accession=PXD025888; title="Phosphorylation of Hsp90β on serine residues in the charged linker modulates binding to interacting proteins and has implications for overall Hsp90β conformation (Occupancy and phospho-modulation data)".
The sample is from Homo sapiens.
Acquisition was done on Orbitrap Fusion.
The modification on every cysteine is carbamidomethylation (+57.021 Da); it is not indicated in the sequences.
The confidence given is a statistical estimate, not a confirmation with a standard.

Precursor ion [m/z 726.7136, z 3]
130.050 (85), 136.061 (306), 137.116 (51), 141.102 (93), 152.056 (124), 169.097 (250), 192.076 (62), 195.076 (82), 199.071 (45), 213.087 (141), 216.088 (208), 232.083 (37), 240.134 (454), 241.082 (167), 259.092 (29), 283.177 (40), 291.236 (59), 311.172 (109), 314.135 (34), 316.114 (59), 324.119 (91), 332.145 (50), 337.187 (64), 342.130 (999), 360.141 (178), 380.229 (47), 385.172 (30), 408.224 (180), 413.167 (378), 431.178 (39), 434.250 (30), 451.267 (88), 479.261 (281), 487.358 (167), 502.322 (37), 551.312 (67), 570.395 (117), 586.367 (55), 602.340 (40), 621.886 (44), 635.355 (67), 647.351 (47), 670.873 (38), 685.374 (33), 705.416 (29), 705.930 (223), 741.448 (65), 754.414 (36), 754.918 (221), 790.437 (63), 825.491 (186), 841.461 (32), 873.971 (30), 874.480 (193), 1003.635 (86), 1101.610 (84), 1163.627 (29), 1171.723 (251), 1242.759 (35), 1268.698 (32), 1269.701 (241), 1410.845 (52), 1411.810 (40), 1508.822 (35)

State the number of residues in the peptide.
Peptide length = 21 residues.

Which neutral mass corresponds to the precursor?
With 1.00728 as the proton mass, (m/z − 1.00728) × 3 = 2177.119 Da.

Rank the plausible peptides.
(ac)-SETAPAAPAAPAPAEK(+8)T(ph)PVK(+8)K(+8)
How sure: secure

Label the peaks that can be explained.
342.130 [b3-H2O]; 240.134 [APA internal]; 413.167 [b4-H2O]; 479.261 [PAAPAA internal]; 1171.723 [y11-H3PO4]; 169.097 [AP internal]; 1269.701 [y11]; 705.930 [y14-H3PO4(2+)]; 754.918 [y14(2+)]; 874.480 [y17(2+)]; 825.491 [y17-H3PO4(2+)]; 408.224 [PAAPA internal]; 360.141 [b3]; 241.082 [b2-H2O]; 487.358 [y4]; 570.395 [y5-H3PO4]; 311.172 [APAA internal]; 141.102 [AP-CO internal]; 1003.635 [y9-H3PO4]; 130.050 [b1]; 1101.610 [y9]; 551.312 [y9(2+)]; 635.355 [y11(2+)]; 741.448 [y15-H3PO4(2+)]; 337.187 [PAAP internal]; 790.437 [y15(2+)]; 291.236 [y2]; 586.367 [y11-H3PO4(2+)]; 1410.845 [y14-H3PO4]; 137.116 [y1-H2O]; 332.145 [a3]; 621.886 [y12-H3PO4(2+)]; 602.340 [PAPAEK(+8) internal]; 431.178 [b4]; 670.873 [y12(2+)]; 502.322 [y9-H3PO4(2+)]; 1508.822 [y14]; 1242.759 [y12-H3PO4]; 434.250 [PAEK(+8) internal]; 259.092 [b2]

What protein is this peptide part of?
Histone H1.4 (H1-4, P10412), residues 2 to 22.

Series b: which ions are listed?
b1, b2, b3 and b4.

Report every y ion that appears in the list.
y2, y4, y9, y11, y12, y14, y15 and y17.

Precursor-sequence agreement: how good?
theoretical_mz=726.7138; error=-0.3 ppm.